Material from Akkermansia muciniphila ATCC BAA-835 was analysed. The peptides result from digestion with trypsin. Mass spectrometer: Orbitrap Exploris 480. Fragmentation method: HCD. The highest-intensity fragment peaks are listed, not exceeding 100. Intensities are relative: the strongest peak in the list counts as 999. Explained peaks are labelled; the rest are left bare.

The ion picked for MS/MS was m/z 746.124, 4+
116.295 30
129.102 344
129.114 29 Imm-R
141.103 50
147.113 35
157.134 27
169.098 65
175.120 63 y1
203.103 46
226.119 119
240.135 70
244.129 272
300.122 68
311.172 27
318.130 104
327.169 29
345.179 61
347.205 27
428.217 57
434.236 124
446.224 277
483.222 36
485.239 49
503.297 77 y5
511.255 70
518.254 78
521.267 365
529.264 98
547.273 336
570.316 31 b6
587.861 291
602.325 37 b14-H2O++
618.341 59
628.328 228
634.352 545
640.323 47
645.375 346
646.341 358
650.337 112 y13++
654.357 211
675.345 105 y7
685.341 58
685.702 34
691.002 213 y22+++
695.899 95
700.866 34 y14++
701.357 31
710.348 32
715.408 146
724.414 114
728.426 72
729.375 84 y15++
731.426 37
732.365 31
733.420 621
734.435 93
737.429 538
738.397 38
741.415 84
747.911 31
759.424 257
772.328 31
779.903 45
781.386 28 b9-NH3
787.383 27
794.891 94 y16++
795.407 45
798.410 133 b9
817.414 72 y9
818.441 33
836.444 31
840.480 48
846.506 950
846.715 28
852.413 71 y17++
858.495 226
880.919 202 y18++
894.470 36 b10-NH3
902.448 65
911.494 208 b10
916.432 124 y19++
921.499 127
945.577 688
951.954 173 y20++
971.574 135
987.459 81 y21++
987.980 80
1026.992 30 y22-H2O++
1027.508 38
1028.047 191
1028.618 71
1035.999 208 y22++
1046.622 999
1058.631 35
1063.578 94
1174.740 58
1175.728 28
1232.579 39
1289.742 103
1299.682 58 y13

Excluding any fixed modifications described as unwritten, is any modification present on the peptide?
No modifications to list.

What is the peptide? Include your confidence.
1) LKADAANGGLPAAAGDMGTPEKQAAGDAAVSR - very high
Likely interfering peptide: TTDKTVLVLSSATR/2 at m/z 746.42, with b2 203.103, b3 318.130, y3 347.205, y4 434.236, b4 446.224, y5 521.267, b5 547.273, y6 634.352, b6 646.341, y7 733.420, b7 759.424, y8 846.506, b8 858.495, y9 945.577, b9 971.574, y10 1046.622, y12 1289.742